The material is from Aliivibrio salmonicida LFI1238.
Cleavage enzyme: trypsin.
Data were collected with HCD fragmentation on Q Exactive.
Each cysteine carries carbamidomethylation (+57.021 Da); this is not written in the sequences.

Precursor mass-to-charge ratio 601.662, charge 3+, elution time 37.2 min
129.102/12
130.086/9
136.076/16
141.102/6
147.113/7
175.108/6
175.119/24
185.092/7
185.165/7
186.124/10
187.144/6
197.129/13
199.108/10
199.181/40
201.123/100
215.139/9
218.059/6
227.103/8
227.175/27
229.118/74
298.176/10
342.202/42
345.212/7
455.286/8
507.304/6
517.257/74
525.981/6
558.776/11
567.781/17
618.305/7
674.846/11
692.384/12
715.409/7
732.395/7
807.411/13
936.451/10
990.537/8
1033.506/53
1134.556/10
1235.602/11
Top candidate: DILIITTPEDNAGFKR
ID confidence: almost certain
Lower-ranked matches: none in contention
Modified residues: none | Calculated mass: 1801.9574 Da | Share of listed intensity explained: 82% | Backbone bonds with an ion: 11 of 15 | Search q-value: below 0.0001 | From protein: Glucose-1-phosphate thymidylyltransferase (rmlA, B6EHC7) | Residues: 48-63 | Order not shown by the fragments: D1-I2, N11-A12, G13-K15
Interpreted peaks:
- y1, 175.12
- internal-IT-28, 187.14
- internal-IT-18, 197.13
- internal-TP, 199.11
- internal-IL-28, 199.18
- a2, 201.12
- internal-IT, 215.14
- internal-PE, 227.10
- internal-IL, 227.18
- b2, 229.12
- b3, 342.20
- b4, 455.29
- y4, 507.30
- y9^2+, 517.26
- y10-18^2+, 558.78
- y10^2+, 567.78
- y11^2+, 618.31
- y12^2+, 674.85
- y6, 692.38
- y7, 807.41
- y8, 936.45
- y9, 1033.51
- y10, 1134.56
- y11, 1235.60